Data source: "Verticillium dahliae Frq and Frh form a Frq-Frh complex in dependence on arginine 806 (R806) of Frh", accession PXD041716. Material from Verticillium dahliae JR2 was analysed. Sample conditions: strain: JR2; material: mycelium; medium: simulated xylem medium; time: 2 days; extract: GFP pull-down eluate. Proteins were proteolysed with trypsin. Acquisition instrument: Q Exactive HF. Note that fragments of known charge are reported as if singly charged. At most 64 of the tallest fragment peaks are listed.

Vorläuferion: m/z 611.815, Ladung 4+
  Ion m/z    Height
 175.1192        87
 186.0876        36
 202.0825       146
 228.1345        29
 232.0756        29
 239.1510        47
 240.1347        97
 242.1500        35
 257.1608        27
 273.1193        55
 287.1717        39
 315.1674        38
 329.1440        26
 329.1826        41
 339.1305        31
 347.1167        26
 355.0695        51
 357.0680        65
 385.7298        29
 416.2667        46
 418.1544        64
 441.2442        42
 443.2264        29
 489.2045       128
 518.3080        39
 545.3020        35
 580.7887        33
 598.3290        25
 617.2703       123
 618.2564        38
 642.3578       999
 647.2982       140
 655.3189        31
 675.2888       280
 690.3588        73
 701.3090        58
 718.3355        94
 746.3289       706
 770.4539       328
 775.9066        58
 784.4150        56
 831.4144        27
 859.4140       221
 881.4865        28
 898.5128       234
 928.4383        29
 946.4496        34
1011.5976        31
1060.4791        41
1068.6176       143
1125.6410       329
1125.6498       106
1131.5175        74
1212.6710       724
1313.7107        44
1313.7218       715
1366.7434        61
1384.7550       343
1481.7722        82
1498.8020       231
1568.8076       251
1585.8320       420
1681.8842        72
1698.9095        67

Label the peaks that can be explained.
175.1192 = y1 | 186.0876 = int(NA) | 202.0825 = int(SN) | 228.1345 = int(GGL) | 232.0756 = int(AC(cam)) | 240.1347 = b2-H2O | 242.1500 = int(LQ) | 257.1608 = int(QK) | 273.1193 = int(SNA) | 315.1674 = int(ISN) | 329.1440 = b5-H2O(2+) | 329.1826 = b3 | 347.1167 = int(C(cam)W) | 385.7298 = y6(2+) | 416.2667 = y3 | 418.1544 = int(AC(cam)W) | 441.2442 = y7-NH3(2+) | 545.3020 = y4 | 598.3290 = y11-NH3(2+) | 642.3578 = y5 | 647.2982 = a5 | 675.2888 = b5 | 718.3355 = a6 | 746.3289 = b6 | 770.4539 = y6 | 784.4150 = y15-H2O(2+) | 831.4144 = a7 | 859.4140 = b7 | 881.4865 = y7-NH3 | 898.5128 = y7 | 928.4383 = b8-H2O | 946.4496 = b8 | 1011.5976 = y8 | 1060.4791 = b9 | 1068.6176 = y9 | 1125.6410 = y10 | 1131.5175 = b10 | 1212.6710 = y11 | 1313.7218 = y12 | 1366.7434 = y13-H2O | 1384.7550 = y13 | 1481.7722 = y14-NH3 | 1498.8020 = y14 | 1568.8076 = y15-NH3 | 1585.8320 = y15 | 1681.8842 = y16-NH3 | 1698.9095 = y16

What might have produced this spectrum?
1) KEAC(cam)WAISNATSGGLQKPEQIR - very high

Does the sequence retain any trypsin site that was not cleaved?
The missed-cleavage count is 1, with no cut after K1.

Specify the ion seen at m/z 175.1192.
mz=175.1192; ion=y1; description=the last residue (R), charge 1+

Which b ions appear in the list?
b3, b5, b6, b7, b8, b9 and b10.

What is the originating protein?
Importin subunit alpha (BJF96_g5895, A0A2J8C101), residues 395 to 416.